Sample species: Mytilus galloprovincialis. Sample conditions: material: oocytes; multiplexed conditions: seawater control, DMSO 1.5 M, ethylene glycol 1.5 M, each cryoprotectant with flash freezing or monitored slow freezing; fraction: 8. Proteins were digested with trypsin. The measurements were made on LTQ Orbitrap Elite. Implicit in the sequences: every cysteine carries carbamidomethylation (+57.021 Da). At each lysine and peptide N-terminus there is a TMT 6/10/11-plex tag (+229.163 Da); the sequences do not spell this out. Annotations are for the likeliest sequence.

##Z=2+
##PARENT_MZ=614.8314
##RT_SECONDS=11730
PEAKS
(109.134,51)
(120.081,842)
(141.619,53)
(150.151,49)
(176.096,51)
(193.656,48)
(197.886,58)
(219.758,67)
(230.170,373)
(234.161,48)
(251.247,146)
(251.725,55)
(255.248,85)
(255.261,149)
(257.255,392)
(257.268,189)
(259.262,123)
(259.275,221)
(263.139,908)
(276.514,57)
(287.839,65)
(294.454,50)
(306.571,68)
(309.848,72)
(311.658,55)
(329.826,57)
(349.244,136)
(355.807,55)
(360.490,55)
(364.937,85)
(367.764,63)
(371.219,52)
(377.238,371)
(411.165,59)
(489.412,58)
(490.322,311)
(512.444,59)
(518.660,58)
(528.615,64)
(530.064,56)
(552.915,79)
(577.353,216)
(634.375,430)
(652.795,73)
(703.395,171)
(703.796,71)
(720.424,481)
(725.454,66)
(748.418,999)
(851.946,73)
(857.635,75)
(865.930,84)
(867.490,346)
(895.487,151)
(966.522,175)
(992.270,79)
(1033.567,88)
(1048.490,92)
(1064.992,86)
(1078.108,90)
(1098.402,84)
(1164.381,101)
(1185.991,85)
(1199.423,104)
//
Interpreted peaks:
263.139	y2 +PF
377.238	b1 +F
490.322	b2 +L
577.353	b3 +S
634.375	b4 +G
748.418	b5 +N
895.487	b6 +F
966.522	b7 +A
349.244	a1
720.424	a5
867.490	a6
120.081	Imm-F
230.170	cleaved tag
Rank 1: FLSGNFAPF
Probability: 99%
Calculated mass: 1227.6491 Da; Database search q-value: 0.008; Source protein: Protocadherin Fat 4 (MGAL_10B063064, A0A8B6DLH2); Position in protein: 883-891; Organism: Mytilus galloprovincialis; Neutral mass: 1227.648 Da; Order not shown by the fragments: P8-F9